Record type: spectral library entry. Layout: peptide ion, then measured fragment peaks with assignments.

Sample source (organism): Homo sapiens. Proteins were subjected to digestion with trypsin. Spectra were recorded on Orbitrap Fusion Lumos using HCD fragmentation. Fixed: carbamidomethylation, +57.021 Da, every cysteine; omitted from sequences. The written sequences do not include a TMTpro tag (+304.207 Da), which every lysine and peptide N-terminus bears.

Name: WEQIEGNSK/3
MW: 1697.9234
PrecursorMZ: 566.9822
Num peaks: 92
157.061 13
169.060 29 internal EG-H2O
172.071 22 internal GN
178.404 41
178.410 135
187.071 11 internal EG
194.647 15
197.128 36
202.082 24 internal NS
215.139 28 internal IE-CO
230.170 45
232.153 16
233.180 21
238.082 10
240.097 46 internal EQ-H2O
241.082 12
243.134 43 internal IE
246.150 19
248.194 10
258.108 30 internal EQ
259.104 21 internal GNS
260.674 24 y2-H2O(2+)
269.679 16 y2(2+)
274.164 13
274.671 13
277.085 14
283.103 30
288.161 38
294.195 14
295.185 24
296.674 43
300.669 12
305.214 89 tag ion
308.160 24
309.183 14
309.674 11
310.672 72
317.696 23 y3-H2O(2+)
318.188 30 y3-NH3(2+)
319.185 21
322.241 17
337.693 39
346.207 17 y4-H2O(2+)
370.136 27
374.701 37
388.288 82
399.727 16
401.723 18
402.215 19
408.733 10
419.258 59
450.317 12
451.320 310 y1
463.299 48 a1
490.291 13
491.294 260 b1
520.341 36 y2-H2O
537.349 14
538.352 284 y2
548.337 20
580.363 13
592.342 34 a2
615.379 34
619.335 24
620.337 441 b2
635.369 62 y3-NH3
637.363 90
652.395 105 y3
661.458 28
674.381 11
691.405 37 y4-H2O
692.390 109 y4-NH3
694.406 18
708.415 19
709.417 306 y4
720.401 103 a3
730.386 24 b3-H2O
747.393 36
748.395 999 b3
803.422 31
816.458 17
820.449 60 y5-H2O
821.434 80 y5-NH3
833.485 32 a4
838.459 161 y5
844.454 21 b4-NH3
861.479 157 b4
934.517 12 y6-NH3
951.542 18 y6
962.526 11 a5
990.522 68 b5
1047.543 31 b6
Confidence: 99%